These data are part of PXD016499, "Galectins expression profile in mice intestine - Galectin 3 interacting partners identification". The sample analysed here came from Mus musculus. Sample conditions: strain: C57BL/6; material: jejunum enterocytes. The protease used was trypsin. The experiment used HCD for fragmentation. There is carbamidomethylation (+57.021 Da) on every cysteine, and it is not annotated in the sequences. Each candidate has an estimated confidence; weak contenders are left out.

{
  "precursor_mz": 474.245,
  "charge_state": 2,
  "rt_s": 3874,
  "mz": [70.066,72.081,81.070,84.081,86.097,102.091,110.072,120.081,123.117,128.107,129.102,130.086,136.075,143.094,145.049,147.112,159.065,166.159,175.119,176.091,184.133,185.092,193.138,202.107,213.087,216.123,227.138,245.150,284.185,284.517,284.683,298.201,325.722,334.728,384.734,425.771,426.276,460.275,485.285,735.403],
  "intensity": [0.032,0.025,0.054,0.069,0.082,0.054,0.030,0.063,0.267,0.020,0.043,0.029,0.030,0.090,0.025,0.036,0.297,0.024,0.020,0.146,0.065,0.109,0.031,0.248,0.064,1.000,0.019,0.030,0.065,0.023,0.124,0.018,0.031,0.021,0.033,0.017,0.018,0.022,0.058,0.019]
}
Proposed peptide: [+26.0157]-DAFQALEK
Confidence: 40%
Alternative assignments: -
Peak labels:
mz,ion
147.112,y1 +K
460.275,y4 +ALE
735.403,y6 +FQ
213.087,b2 +[+26.0157]-DA
129.102,y1-H2O
130.086,y1-NH3
185.092,a2
84.081,imm K-NH3
86.097,imm L/I
120.081,imm F